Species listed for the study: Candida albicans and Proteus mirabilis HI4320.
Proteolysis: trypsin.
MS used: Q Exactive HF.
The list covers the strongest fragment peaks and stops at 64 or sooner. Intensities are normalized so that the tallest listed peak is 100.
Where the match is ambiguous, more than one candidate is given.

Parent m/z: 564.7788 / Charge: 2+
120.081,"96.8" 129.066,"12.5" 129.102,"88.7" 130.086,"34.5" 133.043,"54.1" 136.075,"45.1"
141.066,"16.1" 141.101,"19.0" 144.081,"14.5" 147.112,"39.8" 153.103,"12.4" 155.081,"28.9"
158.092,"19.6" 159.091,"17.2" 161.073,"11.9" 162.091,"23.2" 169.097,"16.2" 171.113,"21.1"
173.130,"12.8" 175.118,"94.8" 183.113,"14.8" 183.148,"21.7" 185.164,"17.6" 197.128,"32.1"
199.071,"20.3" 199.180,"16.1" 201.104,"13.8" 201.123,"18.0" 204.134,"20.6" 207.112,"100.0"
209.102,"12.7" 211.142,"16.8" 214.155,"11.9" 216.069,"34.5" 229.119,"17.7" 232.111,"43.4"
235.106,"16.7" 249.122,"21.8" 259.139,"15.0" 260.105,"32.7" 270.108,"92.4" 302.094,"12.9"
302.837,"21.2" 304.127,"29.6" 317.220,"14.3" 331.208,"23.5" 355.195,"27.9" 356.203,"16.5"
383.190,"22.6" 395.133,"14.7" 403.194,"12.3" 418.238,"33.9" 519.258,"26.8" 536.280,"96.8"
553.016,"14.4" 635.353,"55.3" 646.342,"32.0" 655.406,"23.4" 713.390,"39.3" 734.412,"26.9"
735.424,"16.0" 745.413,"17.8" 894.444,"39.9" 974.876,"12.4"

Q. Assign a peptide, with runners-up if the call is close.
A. SFC[+57.0215]VVPYTR (confidence 0.99)

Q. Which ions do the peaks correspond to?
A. 120.081: imm(F) | 133.043: imm(C(cam)) | 136.075: imm(Y) | 158.092: y1-NH3 | 175.118: y1 | 207.112: a2 | 235.106: b2 | 259.139: y2-NH3 | 395.133: b3 | 519.258: y4-NH3 | 536.280: y4 | 635.353: y5 | 734.412: y6 | 894.444: y7

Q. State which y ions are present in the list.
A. y1, y4, y5, y6 and y7.